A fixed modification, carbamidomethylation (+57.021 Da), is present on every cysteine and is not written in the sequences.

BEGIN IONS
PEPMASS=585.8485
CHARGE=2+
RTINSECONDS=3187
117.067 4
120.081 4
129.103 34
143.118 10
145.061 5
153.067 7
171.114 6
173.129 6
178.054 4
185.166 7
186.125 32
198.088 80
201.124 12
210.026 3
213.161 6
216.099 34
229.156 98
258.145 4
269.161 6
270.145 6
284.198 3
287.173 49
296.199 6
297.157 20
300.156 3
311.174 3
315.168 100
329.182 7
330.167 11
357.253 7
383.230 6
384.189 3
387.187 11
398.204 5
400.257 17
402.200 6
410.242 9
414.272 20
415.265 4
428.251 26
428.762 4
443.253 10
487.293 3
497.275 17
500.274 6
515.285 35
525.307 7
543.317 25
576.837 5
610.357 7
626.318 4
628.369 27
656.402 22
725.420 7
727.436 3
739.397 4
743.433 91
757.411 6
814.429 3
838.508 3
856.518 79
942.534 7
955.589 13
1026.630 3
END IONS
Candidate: GSAVISLEGKPL (prob. 99%)
Error: +14.4 ppm; Explained intensity: 89%; Protein: Cofilin-1 (CFL1, P23528); Observed mass: 1169.682 Da; Termini: one end was not made by the enzyme; Residues whose order the peaks leave open: G1-S2, P11-L12
Explained peaks: 229.156 y2 | 357.253 y3 | 414.272 y4 | 543.317 y5 | 656.402 y6 | 743.433 y7 | 856.518 y8 | 428.762 y8 2+ | 955.589 y9 | 1026.630 y10 | 145.061 b2 | 216.099 b3 | 315.168 b4 | 428.251 b5 | 515.285 b6 | 628.369 b7 | 757.411 b8 | 814.429 b9 | 942.534 b10 | 525.307 y5-H2O | 725.420 y7-H2O | 838.508 y8-H2O | 198.088 b3-H2O | 297.157 b4-H2O | 410.242 b5-H2O | 497.275 b6-H2O | 610.357 b7-H2O | 739.397 b8-H2O | 117.067 a2 | 287.173 a4 | 400.257 a5 | 487.293 a6 | 576.837 p-H2O 2+ | 143.118 int. AV-CO | 171.114 int. AV | 173.129 int. IS-CO | 185.166 int. VI-CO | 186.125 int. GK | 201.124 int. IS | 213.161 int. VI | 258.145 int. SAV | 284.198 int. AVI | 300.156 int. LEG | 330.167 int. SLE | 387.187 int. SLEG | 443.253 int. ISLE

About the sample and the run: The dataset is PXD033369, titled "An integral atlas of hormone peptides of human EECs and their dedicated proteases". organism=Homo sapiens. Human ileum-derived organoids with doxycycline-inducible NEUROG3 were differentiated into enteroendocrine cells to study prohormone processing. CRISPR-Cas9 knockouts of hormone-processing proteases (PCSK1, PCSK2, PCSK1/PCSK2, CPE, CPB1 and others) were compared with parental and wild-type sibling clones by peptidomics of intracellular lysates and stimulated secretomes, in technical triplicates. The sample: genotype: PCSK1 knockout. Digestion protease: trypsin. Source instrument: Orbitrap Exploris 480.